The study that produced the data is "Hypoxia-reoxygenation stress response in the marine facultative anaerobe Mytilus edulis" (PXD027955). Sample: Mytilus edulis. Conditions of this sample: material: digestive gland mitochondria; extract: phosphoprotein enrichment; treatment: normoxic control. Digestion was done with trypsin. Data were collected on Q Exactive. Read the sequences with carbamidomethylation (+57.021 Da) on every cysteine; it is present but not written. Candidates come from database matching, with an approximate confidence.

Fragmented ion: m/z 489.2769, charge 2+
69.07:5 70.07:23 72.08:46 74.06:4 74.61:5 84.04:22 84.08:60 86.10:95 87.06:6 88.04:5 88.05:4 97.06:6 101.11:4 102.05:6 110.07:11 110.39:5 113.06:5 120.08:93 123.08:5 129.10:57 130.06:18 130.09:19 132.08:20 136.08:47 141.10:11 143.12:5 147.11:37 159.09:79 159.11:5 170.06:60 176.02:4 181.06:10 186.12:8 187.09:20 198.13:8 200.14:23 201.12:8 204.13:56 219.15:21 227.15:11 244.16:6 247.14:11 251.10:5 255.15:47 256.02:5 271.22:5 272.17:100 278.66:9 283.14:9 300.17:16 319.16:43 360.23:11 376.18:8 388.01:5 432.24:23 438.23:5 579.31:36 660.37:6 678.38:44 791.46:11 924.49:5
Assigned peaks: imm. V 72.08; imm. K-17 84.08; imm. L/I 86.10; imm. D 88.04; imm. K 101.11; imm. F 120.08; y1-18 129.10; y1-17 130.09; y1 147.11; imm. W 159.09; y2-18 186.12; y2 204.13; internal-VF-28 219.15; internal-VF 247.14; a2 272.17; b2 300.17; y3 319.16; internal-IVF 360.23; internal-FLD 376.18; y4 432.24; y5 579.31; y6-18 660.37; y6 678.38; y7 791.46
Leading candidate: WIVFLDGK
Posterior probability: 0.99
Cleavages seen: 7 of 7
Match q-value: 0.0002
Protein match: Uncharacterized protein (MEDL_54183, A0A8S3ULA6)
Organism: Mytilus edulis
Measured neutral mass: 976.539 Da